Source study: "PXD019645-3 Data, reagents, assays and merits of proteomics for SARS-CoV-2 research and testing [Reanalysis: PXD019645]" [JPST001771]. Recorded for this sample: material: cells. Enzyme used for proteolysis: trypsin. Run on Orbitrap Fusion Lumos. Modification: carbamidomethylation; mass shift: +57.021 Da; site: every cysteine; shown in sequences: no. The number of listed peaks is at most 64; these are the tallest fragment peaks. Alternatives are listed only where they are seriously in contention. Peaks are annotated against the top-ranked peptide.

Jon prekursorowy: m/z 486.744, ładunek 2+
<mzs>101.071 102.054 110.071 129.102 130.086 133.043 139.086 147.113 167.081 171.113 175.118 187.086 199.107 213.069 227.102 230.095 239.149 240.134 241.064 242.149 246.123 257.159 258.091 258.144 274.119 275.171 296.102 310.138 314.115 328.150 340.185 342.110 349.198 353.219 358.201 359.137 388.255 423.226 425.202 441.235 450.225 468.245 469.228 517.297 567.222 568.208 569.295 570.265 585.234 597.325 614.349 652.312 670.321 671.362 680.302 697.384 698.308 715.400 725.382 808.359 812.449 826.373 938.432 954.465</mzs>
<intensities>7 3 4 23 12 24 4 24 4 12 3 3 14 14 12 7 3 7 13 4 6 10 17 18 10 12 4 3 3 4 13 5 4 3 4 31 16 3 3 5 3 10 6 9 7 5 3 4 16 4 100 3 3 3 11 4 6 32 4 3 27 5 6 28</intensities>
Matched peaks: y1 at 147.113, y2 at 275.171, y3 at 388.255, y4 at 517.297, y5 at 614.349, y6 at 715.400, y6^2 at 358.201, y7 at 812.449, b2 at 258.091, b3 at 359.137, b5 at 585.234, b7 at 826.373, y1-H2O at 129.102, y1-NH3 at 130.086, y2-H2O at 257.159, y2-NH3 at 258.144, y5-NH3 at 597.325, y6-H2O at 697.384, y6-H2O^2 at 349.198, b5-H2O at 567.222, b6-H2O at 680.302, b7-H2O at 808.359, a1 at 133.043, a2 at 230.095, internal-PT-CO at 171.113, internal-PT at 199.107, internal-PE at 227.102, internal-IQ at 242.149, internal-TPE-H2O at 310.138, internal-TPE at 328.150, internal-PEI at 340.185, internal-PTPE at 425.202, internal-TPEI at 441.235, internal-PEIQ at 468.245, immonium Q at 101.071, immonium E at 102.054
Suggested sequence: CPTPEIQK
ID confidence: confident, 99%
Share of listed intensity explained: 76% | Backbone bonds with an ion: 7 of 7 | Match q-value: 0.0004 | Measured neutral mass: 971.473 Da | Order not shown by the fragments: none